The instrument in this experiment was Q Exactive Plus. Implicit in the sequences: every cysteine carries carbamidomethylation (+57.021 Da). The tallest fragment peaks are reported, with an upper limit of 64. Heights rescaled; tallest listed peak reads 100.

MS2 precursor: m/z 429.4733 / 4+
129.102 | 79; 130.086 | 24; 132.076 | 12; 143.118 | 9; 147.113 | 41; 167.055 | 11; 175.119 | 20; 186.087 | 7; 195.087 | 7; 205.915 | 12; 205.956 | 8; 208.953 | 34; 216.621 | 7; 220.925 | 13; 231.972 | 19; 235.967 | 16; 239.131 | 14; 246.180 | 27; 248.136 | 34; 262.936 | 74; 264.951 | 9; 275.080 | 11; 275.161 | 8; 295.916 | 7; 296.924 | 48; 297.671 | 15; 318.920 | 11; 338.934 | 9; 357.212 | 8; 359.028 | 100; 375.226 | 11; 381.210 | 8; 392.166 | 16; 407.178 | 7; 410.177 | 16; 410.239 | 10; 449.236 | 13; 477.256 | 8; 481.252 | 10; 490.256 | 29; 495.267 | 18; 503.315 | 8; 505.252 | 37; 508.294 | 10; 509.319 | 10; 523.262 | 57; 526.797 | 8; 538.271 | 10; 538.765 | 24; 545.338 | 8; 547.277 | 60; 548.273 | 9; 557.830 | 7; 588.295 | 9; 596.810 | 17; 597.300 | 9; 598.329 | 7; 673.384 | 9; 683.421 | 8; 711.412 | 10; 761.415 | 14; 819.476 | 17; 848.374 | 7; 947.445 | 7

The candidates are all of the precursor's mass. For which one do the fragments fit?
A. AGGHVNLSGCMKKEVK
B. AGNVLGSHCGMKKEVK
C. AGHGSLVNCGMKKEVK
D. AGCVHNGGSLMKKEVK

Best fit: C
Ion matches (b and y): 6 for A, 7 for B, 11 for C and 4 for D.

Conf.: 99%
Ions assigned: y1-H2O at 129.102, y1-NH3 at 130.086, y1 at 147.113, y2 at 246.180, y3-H2O at 357.212, y3 at 375.226, b5-H2O at 392.166, b5 at 410.177, y7++ at 410.239, y8-H2O++ at 481.252, y8++ at 490.256, a6 at 495.267, y4 at 503.315, b6-H2O at 505.252, b6 at 523.262, y9-H2O++ at 538.271, y9-NH3++ at 538.765, y9++ at 547.277, y10-NH3++ at 588.295, y10++ at 596.810, y7 at 819.476